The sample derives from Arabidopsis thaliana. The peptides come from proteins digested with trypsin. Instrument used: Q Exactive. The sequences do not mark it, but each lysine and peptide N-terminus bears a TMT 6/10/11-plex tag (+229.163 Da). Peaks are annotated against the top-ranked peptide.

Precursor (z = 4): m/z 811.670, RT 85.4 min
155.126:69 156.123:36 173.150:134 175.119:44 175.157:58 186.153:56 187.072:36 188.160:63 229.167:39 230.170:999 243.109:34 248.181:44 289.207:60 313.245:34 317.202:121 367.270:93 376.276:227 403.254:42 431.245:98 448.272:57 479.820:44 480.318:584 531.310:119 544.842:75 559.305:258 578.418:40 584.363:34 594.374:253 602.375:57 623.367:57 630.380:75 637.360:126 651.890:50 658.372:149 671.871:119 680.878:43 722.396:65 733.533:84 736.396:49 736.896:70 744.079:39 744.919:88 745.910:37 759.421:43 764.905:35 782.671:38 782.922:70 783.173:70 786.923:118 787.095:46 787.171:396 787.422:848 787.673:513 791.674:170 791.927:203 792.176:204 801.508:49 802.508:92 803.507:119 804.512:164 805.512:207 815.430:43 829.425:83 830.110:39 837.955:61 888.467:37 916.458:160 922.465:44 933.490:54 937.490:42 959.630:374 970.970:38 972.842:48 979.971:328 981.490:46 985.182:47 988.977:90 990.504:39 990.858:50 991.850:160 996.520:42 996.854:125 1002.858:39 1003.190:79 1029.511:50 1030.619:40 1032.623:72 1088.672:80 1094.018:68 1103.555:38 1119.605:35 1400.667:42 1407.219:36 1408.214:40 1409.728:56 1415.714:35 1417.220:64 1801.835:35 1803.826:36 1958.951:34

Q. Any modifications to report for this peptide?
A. Yes, phosphorylation on S8.

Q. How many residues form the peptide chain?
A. A total of 20 residues.

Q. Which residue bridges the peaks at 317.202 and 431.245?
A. Difference 114.043, in line with asparagine (N) (residue mass 114.043).

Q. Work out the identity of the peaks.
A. {"376.276": "y1 +K", "733.533": "y2 +K", "367.270": "y2(2+)", "959.630": "y4 +PE", "480.318": "y4(2+)", "1088.672": "y5 +E", "544.842": "y5(2+)", "594.374": "y6(2+) +V", "651.890": "y7(2+) +D", "744.919": "y9(2+) +GE", "837.955": "y11(2+) +GE", "1407.219": "y18(2+)", "317.202": "b1 +S", "431.245": "b2 +N", "559.305": "b3 +Q", "658.372": "b4 +V", "787.422": "b5 +E", "916.458": "b6 +E", "637.360": "b7(2+) +K", "671.871": "b8-H3PO4(2+)", "736.396": "b9-H3PO4(2+)", "764.905": "b10-H3PO4(2+)", "829.425": "b11-H3PO4(2+)", "922.465": "b13-H3PO4(2+)", "1958.951": "b14-H3PO4", "979.971": "b14-H3PO4(2+)", "1029.511": "b15-H3PO4(2+)", "1094.018": "b16-H3PO4(2+)", "289.207": "a1", "403.254": "a2", "531.310": "a3", "630.380": "a4", "759.421": "a5", "888.467": "a6", "787.171": "precursor-H3PO4(4+)", "187.072": "int. EG", "243.109": "int. NQ", "584.363": "int. PEK", "230.170": "whole tag", "736.896": "b9-H3PO4(2+) M+1"}

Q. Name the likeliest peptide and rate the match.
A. SNQVEEKS(ph)EGEGEDVEPEKK
How sure: 99%
Other candidates: none in contention